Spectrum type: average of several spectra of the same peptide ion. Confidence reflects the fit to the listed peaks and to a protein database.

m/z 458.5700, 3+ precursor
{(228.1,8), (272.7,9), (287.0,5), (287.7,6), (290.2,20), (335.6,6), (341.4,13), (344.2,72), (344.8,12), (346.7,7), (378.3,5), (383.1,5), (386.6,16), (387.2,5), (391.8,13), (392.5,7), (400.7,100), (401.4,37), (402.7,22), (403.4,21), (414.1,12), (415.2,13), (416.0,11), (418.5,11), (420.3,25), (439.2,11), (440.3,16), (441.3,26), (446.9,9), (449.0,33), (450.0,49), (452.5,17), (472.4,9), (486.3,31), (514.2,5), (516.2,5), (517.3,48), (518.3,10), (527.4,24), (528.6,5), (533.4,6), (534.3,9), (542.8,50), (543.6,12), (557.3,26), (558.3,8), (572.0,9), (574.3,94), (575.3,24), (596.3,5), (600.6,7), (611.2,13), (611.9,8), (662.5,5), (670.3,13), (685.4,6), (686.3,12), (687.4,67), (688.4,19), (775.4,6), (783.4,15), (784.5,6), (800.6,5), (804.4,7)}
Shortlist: {"RQELC[Carbamidomethyl]LGNIDR": "very high"}
Monoisotopic mass: 1372.6881 Da
Order not fixed by the main ion series: R1-L4, C5-L6, D10-R11
Peaks accounted for: {"y5++": 287.7, "y2": 290.2, "b5++ or y6++": 344.2, "b6-H2O++": 391.8, "b6++": 400.7, "y3": 403.4, "b7-H2O++": 420.3, "b8++": 486.3, "y4": 517.3, "y4 isotope": 518.3, "b4": 527.4, "b4 isotope": 528.6, "b9++": 542.8, "y5-NH3": 557.3, "y5-NH3 isotope": 558.3, "y5": 574.3, "y5 isotope": 575.3, "y6-NH3 or b5-NH3": 670.3, "y6 or b5": 687.4, "b6": 800.6}

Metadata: The sample was prepared from Plasmodium falciparum. Peptide fragmentation: CID. The fragment scans are low resolution (about ±0.5 m/z).